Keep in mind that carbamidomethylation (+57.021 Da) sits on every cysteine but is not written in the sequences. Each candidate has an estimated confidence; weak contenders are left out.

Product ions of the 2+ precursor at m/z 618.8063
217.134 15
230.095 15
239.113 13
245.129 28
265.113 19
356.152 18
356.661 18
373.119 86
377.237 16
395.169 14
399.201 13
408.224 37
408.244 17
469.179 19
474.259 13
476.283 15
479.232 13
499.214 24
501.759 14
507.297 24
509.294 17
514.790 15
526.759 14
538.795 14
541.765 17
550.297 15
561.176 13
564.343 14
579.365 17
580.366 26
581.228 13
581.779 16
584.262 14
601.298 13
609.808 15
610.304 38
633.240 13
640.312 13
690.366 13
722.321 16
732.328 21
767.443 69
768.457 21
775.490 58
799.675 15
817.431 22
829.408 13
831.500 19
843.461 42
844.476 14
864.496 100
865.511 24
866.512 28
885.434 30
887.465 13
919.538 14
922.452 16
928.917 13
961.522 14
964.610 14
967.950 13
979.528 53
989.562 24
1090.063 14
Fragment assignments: 408.224 [y3 +NFK], 507.297 [y4 +V], 767.443 [y6 +FL], 864.496 [y7 +P], 979.528 [y8 +D], 538.795 [y9^2 +P], 373.119 [b3 +CPD], 829.408 [b7], 961.522 [y8-H2O], 230.095 [a2], 609.808 [prec-H2O^2], 610.304 [prec-NH3^2]
Best match: CPDPFLVNFK (0.99)
Modified residues: only the fixed ones | Molecular formula: C58H85N13O15S | Monoisotopic mass: 1235.6009 Da | Matched intensity: 34% | Bonds covered: 6 of 9 | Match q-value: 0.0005 | Stretches of unproven order: F5-L6, N8-K10

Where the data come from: The sample under study is from Adineta vaga. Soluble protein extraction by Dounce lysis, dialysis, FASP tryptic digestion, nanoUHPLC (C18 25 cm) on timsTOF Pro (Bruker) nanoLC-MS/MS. The proteins were cleaved with trypsin. Run on timsTOF Pro.